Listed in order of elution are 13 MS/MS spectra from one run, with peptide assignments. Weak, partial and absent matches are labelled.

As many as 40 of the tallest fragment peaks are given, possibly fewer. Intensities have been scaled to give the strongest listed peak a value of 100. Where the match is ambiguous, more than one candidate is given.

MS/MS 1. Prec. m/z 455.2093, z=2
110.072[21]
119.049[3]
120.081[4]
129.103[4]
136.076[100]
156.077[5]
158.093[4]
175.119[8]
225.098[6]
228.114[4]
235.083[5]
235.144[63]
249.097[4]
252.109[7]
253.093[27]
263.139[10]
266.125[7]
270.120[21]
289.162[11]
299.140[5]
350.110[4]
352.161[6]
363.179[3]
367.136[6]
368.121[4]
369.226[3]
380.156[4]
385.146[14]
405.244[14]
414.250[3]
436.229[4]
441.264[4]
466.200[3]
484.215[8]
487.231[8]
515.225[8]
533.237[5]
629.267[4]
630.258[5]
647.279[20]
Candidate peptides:
1) VYYVDHN: 0.98
PTMs: none
Molecular formula: C42H56N10O13
Order taken from the database: V1-Y2, H6-N7
Assigned peaks:
- 270.120: y2
- 385.146: y3
- 484.215: y4
- 647.279: y5
- 263.139: b2
- 252.109: y2-H2O
- 253.093: y2-NH3
- 367.136: y3-H2O
- 368.121: y3-NH3
- 629.267: y5-H2O
- 630.258: y5-NH3
- 235.144: a2
- 352.161: internal VDH
- 515.225: internal YVDH
- 110.072: immonium H
- 136.076: immonium Y

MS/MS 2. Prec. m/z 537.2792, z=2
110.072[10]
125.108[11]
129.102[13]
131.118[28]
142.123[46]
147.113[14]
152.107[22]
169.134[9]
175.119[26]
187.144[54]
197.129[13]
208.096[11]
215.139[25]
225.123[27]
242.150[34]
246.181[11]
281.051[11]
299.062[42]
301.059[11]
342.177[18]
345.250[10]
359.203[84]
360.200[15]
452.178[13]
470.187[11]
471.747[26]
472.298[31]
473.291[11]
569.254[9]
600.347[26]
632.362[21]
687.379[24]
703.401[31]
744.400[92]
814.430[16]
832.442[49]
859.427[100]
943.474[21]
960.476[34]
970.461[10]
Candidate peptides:
1) LTDGSQLPSR: 0.90
PTMs: none
Molecular formula: C44H76N14O17
From protein: NEDD4-like E3 ubiquitin-protein ligase WWP2 (WWP2, O00308)
Order taken from the database: Q6-L7, P8-S9
Assigned peaks:
- 175.119: y1
- 359.203: y3
- 600.347: y5
- 687.379: y6
- 744.400: y7
- 859.427: y8
- 960.476: y9
- 215.139: b2
- 342.177: y3-NH3
- 197.129: b2-H2O
- 187.144: a2
- 242.150: internal QL

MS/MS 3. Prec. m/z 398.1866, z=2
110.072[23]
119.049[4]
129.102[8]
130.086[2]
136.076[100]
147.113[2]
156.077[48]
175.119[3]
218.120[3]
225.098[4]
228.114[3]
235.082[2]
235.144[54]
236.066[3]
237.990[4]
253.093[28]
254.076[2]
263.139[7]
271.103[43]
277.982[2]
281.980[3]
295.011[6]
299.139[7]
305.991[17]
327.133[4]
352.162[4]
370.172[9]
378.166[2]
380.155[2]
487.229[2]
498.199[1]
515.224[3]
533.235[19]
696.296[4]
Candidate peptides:
1) VYYVN[Deamidated]H: 0.99
PTMs: deamidation on N5
Molecular formula: C38H50N8O11
From protein: NEDD4-like E3 ubiquitin-protein ligase WWP2 (WWP2, O00308)
Order taken from the database: none
Assigned peaks:
- 156.077: y1
- 271.103: y2
- 370.172: y3
- 533.235: y4
- 696.296: y5
- 263.139: b2
- 253.093: y2-H2O
- 254.076: y2-NH3
- 352.162: y3-H2O
- 515.224: y4-H2O
- 235.144: a2
- 299.139: internal YY-CO
- 327.133: internal YY
- 378.166: internal YVN[Deamidated]
- 110.072: immonium H
- 136.076: immonium Y

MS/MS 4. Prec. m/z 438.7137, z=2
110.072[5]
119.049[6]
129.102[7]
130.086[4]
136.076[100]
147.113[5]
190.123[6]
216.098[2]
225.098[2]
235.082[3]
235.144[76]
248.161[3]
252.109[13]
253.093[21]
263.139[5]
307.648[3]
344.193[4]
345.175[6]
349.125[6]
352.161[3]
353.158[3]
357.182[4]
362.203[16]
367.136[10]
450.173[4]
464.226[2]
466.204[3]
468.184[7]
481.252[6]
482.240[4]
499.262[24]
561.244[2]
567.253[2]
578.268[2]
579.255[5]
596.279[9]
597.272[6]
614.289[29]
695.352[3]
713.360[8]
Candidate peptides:
1) YVDHNTK: 0.99
PTMs: none
Molecular formula: C38H57N11O13
From protein: NEDD4-like E3 ubiquitin-protein ligase WWP2 (WWP2, O00308)
Order taken from the database: none
Assigned peaks:
- 147.113: y1
- 248.161: y2
- 362.203: y3
- 499.262: y4
- 614.289: y5
- 307.648: y5²⁺
- 713.360: y6
- 357.182: y6²⁺
- 263.139: b2
- 129.102: y1-H2O
- 130.086: y1-NH3
- 344.193: y3-H2O
- 345.175: y3-NH3
- 481.252: y4-H2O
- 482.240: y4-NH3
- 596.279: y5-H2O
- 695.352: y6-H2O
- 235.144: a2
- 216.098: internal NT
- 225.098: internal DH-CO
- 252.109: internal HN
- 253.093: internal DH
- 352.161: internal VDH
- 353.158: internal HNT
- 367.136: internal DHN
- 466.204: internal VDHN
- 468.184: internal DHNT
- 110.072: immonium H
- 136.076: immonium Y

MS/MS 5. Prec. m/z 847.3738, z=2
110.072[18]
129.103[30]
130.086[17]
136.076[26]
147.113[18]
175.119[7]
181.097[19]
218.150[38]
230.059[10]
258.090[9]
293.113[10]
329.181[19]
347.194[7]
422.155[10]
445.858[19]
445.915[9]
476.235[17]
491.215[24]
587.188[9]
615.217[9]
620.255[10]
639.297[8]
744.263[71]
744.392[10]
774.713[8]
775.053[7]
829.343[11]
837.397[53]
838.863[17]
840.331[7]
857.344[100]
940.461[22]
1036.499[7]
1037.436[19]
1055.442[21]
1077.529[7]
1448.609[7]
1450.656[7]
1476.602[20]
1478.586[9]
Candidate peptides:
1) QQN[Deamidated]NEELPTYEEAK: 0.35
2) QQNN[Deamidated]EELPTYEEAK: 0.25
3) QQ[Deamidated]NNEELPTYEEAK: 0.20
From protein: Angiomotin-like protein 1 (AMOTL1, Q8IY63)
Assigned peaks (first sequence):
- 147.113: y1
- 218.150: y2
- 347.194: y3
- 476.235: y4
- 639.297: y5
- 837.397: y7
- 1476.602: b12
- 129.103: y1-H2O
- 130.086: y1-NH3
- 329.181: y3-H2O
- 840.331: b7-NH3
- 1448.609: a12
- 838.863: precursor-NH3²⁺
- 422.155: internal YEE
- 491.215: internal PTYE
- 620.255: internal PTYEE
- 136.076: immonium Y

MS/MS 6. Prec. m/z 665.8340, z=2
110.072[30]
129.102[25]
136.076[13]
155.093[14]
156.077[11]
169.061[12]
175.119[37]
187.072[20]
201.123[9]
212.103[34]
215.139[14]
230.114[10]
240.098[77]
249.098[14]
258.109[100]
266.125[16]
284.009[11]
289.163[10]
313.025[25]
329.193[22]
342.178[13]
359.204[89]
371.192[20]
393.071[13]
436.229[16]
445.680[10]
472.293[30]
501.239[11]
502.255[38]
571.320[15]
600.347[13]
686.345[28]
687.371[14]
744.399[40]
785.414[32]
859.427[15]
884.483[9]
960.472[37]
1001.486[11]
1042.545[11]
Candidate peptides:
1) [Acetyl]-GSALTDGSQLPSR: 0.99
PTMs: acetylation on the N-terminus
Molecular formula: C54H91N17O22
From protein: NEDD4-like E3 ubiquitin-protein ligase WWP2 (WWP2, O00308)
Order taken from the database: G1-S2, P11-S12
Assigned peaks:
- 175.119: y1
- 359.204: y3
- 472.293: y4
- 600.347: y5
- 687.371: y6
- 744.399: y7
- 859.427: y8
- 960.472: y9
- 187.072: b2
- 258.109: b3
- 371.192: b4
- 342.178: y3-NH3
- 169.061: b2-H2O
- 240.098: b3-H2O
- 230.114: a3
- 215.139: internal LT

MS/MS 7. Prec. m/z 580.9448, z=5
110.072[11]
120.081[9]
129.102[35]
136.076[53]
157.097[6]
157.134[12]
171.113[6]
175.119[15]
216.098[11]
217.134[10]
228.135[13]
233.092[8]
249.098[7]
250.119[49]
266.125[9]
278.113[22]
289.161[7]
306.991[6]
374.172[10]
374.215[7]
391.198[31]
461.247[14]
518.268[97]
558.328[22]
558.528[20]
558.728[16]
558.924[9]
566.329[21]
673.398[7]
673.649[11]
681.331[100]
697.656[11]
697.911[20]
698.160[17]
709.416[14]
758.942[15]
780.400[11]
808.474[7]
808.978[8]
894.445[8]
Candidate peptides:
1) LPFEKSQLTLKVVSAKPKVHNRQPR: 0.60
Assigned peaks:
- 175.119: y1
- 566.329: y9²⁺
- 709.416: y12²⁺
- 758.942: y13²⁺
- 808.474: y14²⁺
- 558.328: y24⁵⁺
- 110.072: immonium H
- 120.081: immonium F
- 558.528: y24⁵⁺ isotope
- 558.728: y24⁵⁺ 2nd isotope
- 558.924: y24⁵⁺ 3rd isotope
- 808.978: y14²⁺ isotope

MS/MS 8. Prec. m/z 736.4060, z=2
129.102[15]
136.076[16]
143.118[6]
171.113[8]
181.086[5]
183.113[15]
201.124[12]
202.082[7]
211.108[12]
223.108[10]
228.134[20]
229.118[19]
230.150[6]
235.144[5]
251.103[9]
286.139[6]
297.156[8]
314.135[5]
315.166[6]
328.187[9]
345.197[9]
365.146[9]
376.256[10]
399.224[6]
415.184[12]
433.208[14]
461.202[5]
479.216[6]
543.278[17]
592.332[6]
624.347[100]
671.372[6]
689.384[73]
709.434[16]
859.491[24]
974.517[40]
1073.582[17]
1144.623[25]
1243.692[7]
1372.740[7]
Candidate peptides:
1) VEVAVDGLPSETKK: 0.99
PTMs: none
Molecular formula: C64H110N16O23
From protein: NEDD4-like E3 ubiquitin-protein ligase WWP2 (WWP2, O00308)
Order taken from the database: G7-L8, S10-E11, T12-K14
Assigned peaks:
- 376.256: y3
- 592.332: y5
- 689.384: y6
- 859.491: y8
- 974.517: y9
- 1073.582: y10
- 1144.623: y11
- 1243.692: y12
- 1372.740: y13
- 229.118: b2
- 328.187: b3
- 399.224: b4
- 129.102: y1-H2O
- 671.372: y6-H2O
- 211.108: b2-H2O
- 201.124: a2
- 143.118: internal VA-CO
- 171.113: internal VA
- 230.150: internal TK
- 286.139: internal AVD
- 314.135: internal PSE
- 415.184: internal PSET
- 543.278: internal PSETK

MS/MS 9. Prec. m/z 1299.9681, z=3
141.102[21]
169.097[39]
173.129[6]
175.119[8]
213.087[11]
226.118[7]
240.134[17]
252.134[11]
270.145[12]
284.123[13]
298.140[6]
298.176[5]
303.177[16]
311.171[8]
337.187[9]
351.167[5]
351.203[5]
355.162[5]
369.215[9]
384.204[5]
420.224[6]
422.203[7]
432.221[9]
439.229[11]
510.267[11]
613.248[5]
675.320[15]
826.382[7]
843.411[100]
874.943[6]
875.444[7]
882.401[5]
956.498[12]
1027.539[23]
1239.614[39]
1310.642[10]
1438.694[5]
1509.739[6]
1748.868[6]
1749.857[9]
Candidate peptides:
1) SLPAPATPAEGEEPSTSGTQQLPAAAQAPDALPAGWEQR: 0.90
PTMs: none
Molecular formula: C168H261N47O60
From protein: NEDD4-like E3 ubiquitin-protein ligase WWP2 (WWP2, O00308)
Order taken from the database: S1-P3, P5-L22, P23-A25, P29-D30, P33-A34, G35-W36
Assigned peaks:
- 175.119: y1
- 303.177: y2
- 432.221: y3
- 675.320: y5
- 843.411: y7
- 422.203: y7²⁺
- 956.498: y8
- 1027.539: y9
- 1239.614: y11
- 1310.642: y12
- 1438.694: y13
- 1509.739: y14
- 1748.868: y17
- 874.943: y17²⁺
- 298.176: b3
- 369.215: b4
- 826.382: y7-NH3
- 351.203: b4-H2O
- 173.129: a2
- 141.102: internal PA-CO
- 169.097: internal PA
- 213.087: internal PD
- 226.118: internal PAG
- 240.134: internal APA
- 252.134: internal PAT-H2O
- 270.145: internal PAT
- 284.123: internal APD
- 298.140: internal PAE
- 311.171: internal PAAA
- 337.187: internal PAPA
- 355.162: internal PAEG
- 439.229: internal PAAAQ
- 510.267: internal PAAAQA
- 613.248: internal PAEGEE
- 875.444: y17²⁺ isotope
- 1749.857: y17 isotope

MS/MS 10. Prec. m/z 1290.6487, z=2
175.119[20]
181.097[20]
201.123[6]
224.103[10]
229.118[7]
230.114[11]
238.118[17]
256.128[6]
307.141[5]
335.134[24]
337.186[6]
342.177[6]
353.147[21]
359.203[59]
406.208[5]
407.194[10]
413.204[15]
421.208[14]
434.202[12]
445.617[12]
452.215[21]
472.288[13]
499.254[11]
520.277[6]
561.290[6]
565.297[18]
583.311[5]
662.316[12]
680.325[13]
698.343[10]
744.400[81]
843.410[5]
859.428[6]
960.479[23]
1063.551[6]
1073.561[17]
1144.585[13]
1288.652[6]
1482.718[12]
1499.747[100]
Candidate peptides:
1) LDGPTVDLGNVPNGSALTDGSQLPSR: 0.99
PTMs: none
Molecular formula: C108H178N32O41
From protein: NEDD4-like E3 ubiquitin-protein ligase WWP2 (WWP2, O00308)
Order taken from the database: L1-D2, G3-V6, L8-V11, P12-N13, G14-S15, G20-Q22, P24-S25
Assigned peaks:
- 175.119: y1
- 359.203: y3
- 472.288: y4
- 744.400: y7
- 859.428: y8
- 960.479: y9
- 1073.561: y10
- 1144.585: y11
- 1288.652: y13
- 1499.747: y15
- 229.118: b2
- 583.311: b6
- 698.343: b7
- 342.177: y3-NH3
- 1482.718: y15-NH3
- 565.297: b6-H2O
- 680.325: b7-H2O
- 1063.551: b11-H2O
- 201.123: a2
- 238.118: internal GPT-H2O
- 256.128: internal GPT
- 413.204: internal PTVD

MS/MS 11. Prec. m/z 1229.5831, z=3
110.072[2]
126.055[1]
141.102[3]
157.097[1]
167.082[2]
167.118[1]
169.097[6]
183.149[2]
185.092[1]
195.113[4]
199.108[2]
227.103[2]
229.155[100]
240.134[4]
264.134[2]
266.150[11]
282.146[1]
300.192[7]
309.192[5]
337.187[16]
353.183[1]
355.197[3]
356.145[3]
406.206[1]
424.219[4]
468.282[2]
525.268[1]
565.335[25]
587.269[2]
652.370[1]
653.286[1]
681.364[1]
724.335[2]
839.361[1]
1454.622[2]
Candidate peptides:
1) NSGHSGLAN[Deamidated]GTVNDEPTTATDPEEPSVVGVTSPPAAPL: 0.55
Assigned peaks:
- 229.155: y2
- 300.192: y3
- 468.282: y5
- 565.335: y6
- 652.370: y7
- 724.335: b8
- 839.361: b9
- 1454.622: b15
- 141.102: internal PA-CO
- 157.097: internal VG
- 167.082: internal PS-H2O
- 167.118: internal PP-CO
- 169.097: internal PA
- 185.092: internal PS
- 195.113: internal PP
- 199.108: internal PT
- 227.103: internal EP
- 240.134: internal PAA
- 264.134: internal SPP-H2O
- 266.150: internal PPA
- 282.146: internal SPP
- 337.187: internal PPAA
- 353.183: internal SPPA
- 356.145: internal PEE
- 587.269: internal PTTATD
- 110.072: immonium H

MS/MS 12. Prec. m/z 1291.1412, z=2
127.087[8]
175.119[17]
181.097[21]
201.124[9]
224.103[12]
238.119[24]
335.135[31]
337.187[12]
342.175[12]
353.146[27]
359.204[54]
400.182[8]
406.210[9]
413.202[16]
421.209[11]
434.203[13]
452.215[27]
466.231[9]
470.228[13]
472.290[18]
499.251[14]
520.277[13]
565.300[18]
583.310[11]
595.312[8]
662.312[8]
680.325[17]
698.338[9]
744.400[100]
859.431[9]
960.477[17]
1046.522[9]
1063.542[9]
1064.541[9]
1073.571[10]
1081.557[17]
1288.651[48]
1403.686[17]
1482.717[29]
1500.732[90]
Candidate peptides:
1) LDGPTVDLGNVPN[Deamidated]GSALTDGSQLPSR: 0.90
PTMs: deamidation on N13
Molecular formula: C108H177N31O42
From protein: NEDD4-like E3 ubiquitin-protein ligase WWP2 (WWP2, O00308)
Order taken from the database: L1-V6, L8-V11, G14-A16, G20-Q22, P24-S25
Assigned peaks:
- 175.119: y1
- 359.204: y3
- 472.290: y4
- 744.400: y7
- 859.431: y8
- 960.477: y9
- 1073.571: y10
- 1288.651: y13
- 1403.686: y14
- 1500.732: y15
- 583.310: b6
- 698.338: b7
- 1081.557: b11
- 342.175: y3-NH3
- 1482.717: y15-H2O
- 466.231: b5-H2O
- 565.300: b6-H2O
- 680.325: b7-H2O
- 1063.542: b11-H2O
- 201.124: a2
- 400.182: internal DLGN
- 413.202: internal PTVD
- 1064.541: b11-H2O isotope

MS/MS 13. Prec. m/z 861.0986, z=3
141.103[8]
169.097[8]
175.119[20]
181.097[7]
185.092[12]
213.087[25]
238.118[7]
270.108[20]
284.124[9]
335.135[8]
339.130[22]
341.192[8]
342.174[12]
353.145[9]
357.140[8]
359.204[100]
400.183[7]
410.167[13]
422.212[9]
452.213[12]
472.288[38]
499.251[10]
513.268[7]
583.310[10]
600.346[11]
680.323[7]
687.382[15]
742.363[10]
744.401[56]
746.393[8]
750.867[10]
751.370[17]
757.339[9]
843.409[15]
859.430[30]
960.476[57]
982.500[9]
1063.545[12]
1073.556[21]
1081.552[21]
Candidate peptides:
1) LDGPTVDLGNVPN[Deamidated]GSALTDGSQLPSR: 0.90
PTMs: deamidation on N13
Molecular formula: C108H177N31O42
From protein: NEDD4-like E3 ubiquitin-protein ligase WWP2 (WWP2, O00308)
Order taken from the database: L1-V6, D7-V11, P12-A16, P24-S25
Assigned peaks:
- 175.119: y1
- 359.204: y3
- 472.288: y4
- 600.346: y5
- 687.382: y6
- 744.401: y7
- 859.430: y8
- 960.476: y9
- 1073.556: y10
- 750.867: y15²⁺
- 583.310: b6
- 1081.552: b11
- 341.192: y3-H2O
- 342.174: y3-NH3
- 742.363: y15-NH3²⁺
- 680.323: b7-H2O
- 1063.545: b11-H2O
- 185.092: internal PS
- 213.087: internal PN[Deamidated]
- 270.108: internal DGP
- 357.140: internal PN[Deamidated]GS
- 400.183: internal DLGN
- 751.370: y15²⁺ isotope

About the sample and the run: The sample was sourced from Homo sapiens. Fragmented using HCD.